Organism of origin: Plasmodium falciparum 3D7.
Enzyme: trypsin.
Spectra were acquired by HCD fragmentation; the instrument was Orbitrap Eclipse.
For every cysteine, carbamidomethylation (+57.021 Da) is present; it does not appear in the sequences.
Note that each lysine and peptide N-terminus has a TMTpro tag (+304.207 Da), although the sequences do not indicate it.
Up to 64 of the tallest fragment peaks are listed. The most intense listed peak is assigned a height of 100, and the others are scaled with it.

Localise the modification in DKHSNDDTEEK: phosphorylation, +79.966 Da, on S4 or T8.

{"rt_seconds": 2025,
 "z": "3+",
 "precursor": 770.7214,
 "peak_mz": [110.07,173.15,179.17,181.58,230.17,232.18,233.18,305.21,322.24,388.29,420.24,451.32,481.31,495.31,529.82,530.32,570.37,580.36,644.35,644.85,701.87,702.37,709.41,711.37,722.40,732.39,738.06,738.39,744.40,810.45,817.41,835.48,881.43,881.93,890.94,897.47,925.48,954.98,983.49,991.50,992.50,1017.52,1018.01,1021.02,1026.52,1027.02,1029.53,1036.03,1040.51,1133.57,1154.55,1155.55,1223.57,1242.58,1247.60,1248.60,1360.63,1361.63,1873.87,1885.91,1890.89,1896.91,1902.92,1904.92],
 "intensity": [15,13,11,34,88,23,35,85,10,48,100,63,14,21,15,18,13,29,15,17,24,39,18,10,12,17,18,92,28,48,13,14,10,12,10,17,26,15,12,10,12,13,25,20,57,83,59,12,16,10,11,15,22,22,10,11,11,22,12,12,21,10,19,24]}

The site is S4, that is, DKHS(ph)NDDTEEK. A modification at S4 accounts for y4 at 810.45, y5 at 925.48 and y6 at 1040.51, whereas one at T8 does not.

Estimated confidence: 0.99
Assignments: immonium H (110.07) | whole tag (305.21) | b1 (420.24) | y1 (451.32) | b3++ (495.31) | b4-H3PO4++ (529.82) | b4-H3PO4++ isotope (530.32) | y2 (580.36) | b6-H3PO4++ (644.35) | b6-H3PO4++ isotope (644.85) | b7-H3PO4++ (701.87) | b7-H3PO4++ isotope (702.37) | y3 (709.41) | parent-H3PO4+++ (738.06) | y4 (810.45) | b10-H3PO4++ (881.43) | b10-H3PO4++ isotope (881.93) | y5 (925.48) | y6 (1040.51) | y7 (1154.55) | y7 isotope (1155.55) | y8-H3PO4 (1223.57) | y9-H3PO4 (1360.63) | y10-NH3 (1873.87)